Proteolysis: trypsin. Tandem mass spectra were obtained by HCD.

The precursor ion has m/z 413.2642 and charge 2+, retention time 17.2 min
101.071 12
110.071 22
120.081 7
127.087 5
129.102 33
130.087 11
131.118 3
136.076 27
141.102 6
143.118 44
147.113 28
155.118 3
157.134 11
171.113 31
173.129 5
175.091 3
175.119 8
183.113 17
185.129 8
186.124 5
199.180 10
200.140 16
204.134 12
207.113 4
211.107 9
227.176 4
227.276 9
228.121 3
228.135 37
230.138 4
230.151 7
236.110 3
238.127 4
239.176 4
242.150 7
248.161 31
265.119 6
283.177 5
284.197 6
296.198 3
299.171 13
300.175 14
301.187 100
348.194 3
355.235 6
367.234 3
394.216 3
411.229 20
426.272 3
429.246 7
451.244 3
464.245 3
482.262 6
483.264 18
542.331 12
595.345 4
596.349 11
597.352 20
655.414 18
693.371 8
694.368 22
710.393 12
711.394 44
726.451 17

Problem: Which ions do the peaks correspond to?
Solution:
- y(1) +K, 147.11
- y(2) +G, 204.13
- y(3) +P, 301.19
- y(4) +Q, 429.25
- y(5) +I, 542.33
- y(6) +L, 655.41
- y(7) +A, 726.45
- b(2) +VA, 171.11
- b(3) +L, 284.20
- y(1)-18, 129.10
- y(1)-17, 130.09
- y(2)-18, 186.12
- y(3)-18, 283.18
- a(2), 143.12
- LIQ internal, 355.24
- ALIQ internal, 426.27
- Imm-Q, 101.07

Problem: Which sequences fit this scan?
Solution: VALIQPGK (99%)

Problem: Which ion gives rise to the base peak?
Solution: The ion y(3) gives the peak at m/z 301.187; it corresponds to the last 3 residues (PGK), charge 1+.

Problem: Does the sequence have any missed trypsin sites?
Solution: Count: 0.